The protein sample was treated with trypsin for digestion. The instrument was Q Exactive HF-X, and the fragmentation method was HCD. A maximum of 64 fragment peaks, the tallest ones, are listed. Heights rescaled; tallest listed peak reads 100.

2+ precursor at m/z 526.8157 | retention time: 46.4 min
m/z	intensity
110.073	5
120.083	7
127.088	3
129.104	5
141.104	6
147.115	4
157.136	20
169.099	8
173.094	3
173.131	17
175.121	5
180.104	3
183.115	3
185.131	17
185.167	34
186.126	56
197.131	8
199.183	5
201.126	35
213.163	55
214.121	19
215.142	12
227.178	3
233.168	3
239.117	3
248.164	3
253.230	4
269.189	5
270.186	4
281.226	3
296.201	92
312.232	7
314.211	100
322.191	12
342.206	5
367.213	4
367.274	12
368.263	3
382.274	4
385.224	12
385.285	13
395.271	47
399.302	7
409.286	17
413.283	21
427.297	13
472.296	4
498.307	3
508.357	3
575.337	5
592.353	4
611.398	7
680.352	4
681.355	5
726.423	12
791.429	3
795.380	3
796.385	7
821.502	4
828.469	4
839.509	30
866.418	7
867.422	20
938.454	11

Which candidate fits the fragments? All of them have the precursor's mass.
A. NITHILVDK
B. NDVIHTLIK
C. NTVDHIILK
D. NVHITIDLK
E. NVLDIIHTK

Option E.

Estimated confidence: confident, 99%
Peak identities:
- 147.12: y_1
- 248.16: y_2
- 385.22: y_3
- 498.31: y_4
- 611.40: y_5
- 726.42: y_6
- 839.51: y_7
- 214.12: b_2
- 129.10: y_1-H2O
- 367.21: y_3-H2O
- 821.50: y_7-H2O
- 186.13: a_2
- 110.07: immonium H